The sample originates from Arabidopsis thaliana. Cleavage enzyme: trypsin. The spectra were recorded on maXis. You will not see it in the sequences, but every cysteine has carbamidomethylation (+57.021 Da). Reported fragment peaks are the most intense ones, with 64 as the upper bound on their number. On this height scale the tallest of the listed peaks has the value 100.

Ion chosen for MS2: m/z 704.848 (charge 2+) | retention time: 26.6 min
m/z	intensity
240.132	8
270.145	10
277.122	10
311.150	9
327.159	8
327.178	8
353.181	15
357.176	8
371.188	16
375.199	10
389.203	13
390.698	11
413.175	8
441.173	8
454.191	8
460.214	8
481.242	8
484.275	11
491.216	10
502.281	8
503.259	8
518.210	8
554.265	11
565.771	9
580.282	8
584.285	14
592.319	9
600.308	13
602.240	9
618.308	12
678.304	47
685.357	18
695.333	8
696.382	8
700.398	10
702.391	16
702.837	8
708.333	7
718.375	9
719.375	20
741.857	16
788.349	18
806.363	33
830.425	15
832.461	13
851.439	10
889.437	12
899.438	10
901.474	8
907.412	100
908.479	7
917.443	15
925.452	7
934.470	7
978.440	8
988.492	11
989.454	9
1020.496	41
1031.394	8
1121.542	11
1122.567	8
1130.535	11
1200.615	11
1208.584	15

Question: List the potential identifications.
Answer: SLSTITQSSEEAR [99%]

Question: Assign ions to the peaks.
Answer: 375.199 [y3] | 678.304 [y6] | 806.363 [y7] | 907.412 [y8] | 1020.496 [y9] | 1121.542 [y10] | 1208.584 [y11] | 389.203 [b4] | 788.349 [y7-H2O] | 270.145 [b3-H2O] | 371.188 [b4-H2O] | 484.275 [b5-H2O]

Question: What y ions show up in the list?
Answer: y3, y6, y7, y8, y9, y10 and y11.

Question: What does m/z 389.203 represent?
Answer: The annotation at m/z 389.203 is b4, which stands for the first 4 residues (SLST), charge 1+.

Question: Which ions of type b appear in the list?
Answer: b4.

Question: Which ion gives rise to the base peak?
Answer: m/z 907.412: y8, the last 8 residues (TQSSEEAR), charge 1+.